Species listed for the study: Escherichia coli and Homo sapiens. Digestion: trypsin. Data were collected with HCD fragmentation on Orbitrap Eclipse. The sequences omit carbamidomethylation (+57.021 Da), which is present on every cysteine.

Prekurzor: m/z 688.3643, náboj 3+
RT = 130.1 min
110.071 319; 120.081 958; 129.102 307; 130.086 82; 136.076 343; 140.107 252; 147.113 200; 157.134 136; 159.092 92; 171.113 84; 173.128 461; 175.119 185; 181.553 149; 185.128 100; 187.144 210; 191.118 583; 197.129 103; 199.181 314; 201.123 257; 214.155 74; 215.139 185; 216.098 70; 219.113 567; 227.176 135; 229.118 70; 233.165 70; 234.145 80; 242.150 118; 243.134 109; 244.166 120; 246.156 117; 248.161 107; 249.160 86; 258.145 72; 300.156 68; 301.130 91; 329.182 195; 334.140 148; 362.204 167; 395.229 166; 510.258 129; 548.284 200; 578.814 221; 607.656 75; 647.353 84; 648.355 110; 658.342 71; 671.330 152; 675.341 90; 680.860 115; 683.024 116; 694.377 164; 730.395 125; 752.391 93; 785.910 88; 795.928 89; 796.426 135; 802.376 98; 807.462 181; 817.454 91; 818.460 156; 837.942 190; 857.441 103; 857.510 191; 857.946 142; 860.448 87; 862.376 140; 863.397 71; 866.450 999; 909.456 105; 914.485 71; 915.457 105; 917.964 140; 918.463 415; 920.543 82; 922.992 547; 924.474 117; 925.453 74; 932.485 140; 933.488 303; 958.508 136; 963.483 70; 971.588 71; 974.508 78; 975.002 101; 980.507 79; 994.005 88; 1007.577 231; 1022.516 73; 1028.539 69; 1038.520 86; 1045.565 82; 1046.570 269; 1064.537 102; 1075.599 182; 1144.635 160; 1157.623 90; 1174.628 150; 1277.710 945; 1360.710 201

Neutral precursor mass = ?
2062.071 Da; that is (m/z − 1.00728) times 3.

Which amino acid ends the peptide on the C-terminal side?
Lysine, i.e. K.

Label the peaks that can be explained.
147.113 is y1, 248.161 is y2, 395.229 is y3, 510.258 is y4, 694.377 is y5, 807.462 is y6, 920.543 is y7, 1007.577 is y8, 1144.635 is y9, 1360.710 is y11, 680.860 is y11^2, 730.395 is y12^2, 837.942 is y14^2, 866.450 is y15^2, 922.992 is y16^2, 958.508 is y17^2, 219.113 is b2, 129.102 is y1-H2O, 130.086 is y1-NH3, 785.910 is y13-NH3^2, 857.441 is y15-H2O^2, 914.485 is y16-NH3^2, 191.118 is a2, 242.150 is internal-AIG, 258.145 is internal-IGS, 329.182 is internal-AIGS, 110.071 is imm. H, 120.081 is imm. F, 857.946 is y15-H2O^2 13C

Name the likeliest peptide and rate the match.
FAIGSQVSEHSIIK[Propionyl]DFTK, 0.90